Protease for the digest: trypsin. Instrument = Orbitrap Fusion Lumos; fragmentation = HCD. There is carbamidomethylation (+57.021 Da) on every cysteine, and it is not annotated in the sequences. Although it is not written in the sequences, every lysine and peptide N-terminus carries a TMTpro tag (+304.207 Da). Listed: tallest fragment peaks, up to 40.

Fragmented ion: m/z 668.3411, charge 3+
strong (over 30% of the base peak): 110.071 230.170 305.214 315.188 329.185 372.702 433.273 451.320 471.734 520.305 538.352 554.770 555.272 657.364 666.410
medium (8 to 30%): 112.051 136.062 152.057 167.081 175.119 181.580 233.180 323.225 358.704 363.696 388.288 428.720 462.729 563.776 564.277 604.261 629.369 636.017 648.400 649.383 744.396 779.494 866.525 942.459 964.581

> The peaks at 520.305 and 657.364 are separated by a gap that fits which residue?
Spacing 137.059 -> histidine (H), residue mass 137.059.

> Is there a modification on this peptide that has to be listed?
Yes, the peptide carries phosphorylation on S6.

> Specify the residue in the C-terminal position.
Lysine (K).

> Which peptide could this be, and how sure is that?
1. QSHSES[Phospho]PSLQSK (0.98)

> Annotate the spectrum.
538.352: y2; 471.734: b6-H3PO4^2; 451.320: y1; 520.305: b2; 666.410: y3; 433.273: b1; 372.702: b4^2; 657.364: b3; 305.214: cleaved tag; 110.071: H immonium; 329.185: b3^2; 629.369: a3; 649.383: y3-NH3; 866.525: y5; 363.696: b4-H2O^2; 942.459: b6-H3PO4; 744.396: b4; 648.400: y3-H2O; 563.776: b8-H3PO4^2; 779.494: y4

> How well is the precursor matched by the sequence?
The m/z should be 668.3412 in theory, so the error is -0.2 ppm.

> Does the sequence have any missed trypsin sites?
There are none.

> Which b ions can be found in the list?
b1, b2, b3 and b4.

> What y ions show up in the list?
y1, y2, y3, y4 and y5.